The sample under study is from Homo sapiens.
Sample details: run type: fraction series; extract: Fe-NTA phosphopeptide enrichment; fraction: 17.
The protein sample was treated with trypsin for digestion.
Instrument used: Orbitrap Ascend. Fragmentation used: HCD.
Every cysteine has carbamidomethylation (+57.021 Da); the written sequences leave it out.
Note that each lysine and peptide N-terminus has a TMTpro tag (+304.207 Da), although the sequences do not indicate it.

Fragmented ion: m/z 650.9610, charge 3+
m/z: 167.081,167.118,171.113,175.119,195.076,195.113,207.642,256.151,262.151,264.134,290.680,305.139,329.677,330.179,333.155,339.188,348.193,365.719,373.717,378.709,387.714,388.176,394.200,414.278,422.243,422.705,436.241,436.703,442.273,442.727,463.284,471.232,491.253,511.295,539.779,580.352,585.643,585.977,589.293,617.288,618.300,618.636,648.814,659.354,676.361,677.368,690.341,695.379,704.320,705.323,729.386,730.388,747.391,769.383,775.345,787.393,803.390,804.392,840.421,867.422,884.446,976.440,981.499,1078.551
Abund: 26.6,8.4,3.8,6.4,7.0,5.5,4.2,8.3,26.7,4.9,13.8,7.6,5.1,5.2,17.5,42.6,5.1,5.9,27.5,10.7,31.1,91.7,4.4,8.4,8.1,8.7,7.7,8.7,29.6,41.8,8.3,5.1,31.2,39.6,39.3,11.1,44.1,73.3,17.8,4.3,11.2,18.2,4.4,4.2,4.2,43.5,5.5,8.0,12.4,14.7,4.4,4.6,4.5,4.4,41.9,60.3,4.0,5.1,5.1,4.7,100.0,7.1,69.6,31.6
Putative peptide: HS[+79.9663]PS[+79.9663]PPPPTPTESR 99%
Modified residues: phosphorylation on S2 and phosphorylation on S4
Formula: C72[13C]7H126N20[15N]2O31P2
Monoisotopic mass: 1949.8610 Da
Error: +0.1 ppm
Matched intensity: 59%
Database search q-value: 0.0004
Protein's organism: Homo sapiens
Measured neutral mass: 1949.861 Da
Residues the ladder does not order: P3-S4, P10-E12
Peak identities: {"y8": 884.446, "b4-H3PO4(2+)": 388.176, "y9": 981.499, "y7": 787.393, "b4-H3PO4": 775.345, "y8(2+)": 442.727, "b2-H3PO4": 511.295, "y10(2+)": 539.779, "y10": 1078.551, "y9(2+)": 491.253, "b1": 442.273, "y2": 262.151, "p-H3PO4(3+)+i": 618.636, "y5": 589.293, "p-H3PO4(3+)": 618.300, "b5-H3PO4(2+)": 436.703, "a1": 414.278, "int PP-CO": 167.118, "b2-H3PO4(2+)": 256.151, "b2(2+)": 305.139, "y1": 175.119, "int PP": 195.113, "y6": 690.341, "y8-NH3": 867.422, "y7-H2O": 769.383, "y7(2+)": 394.200}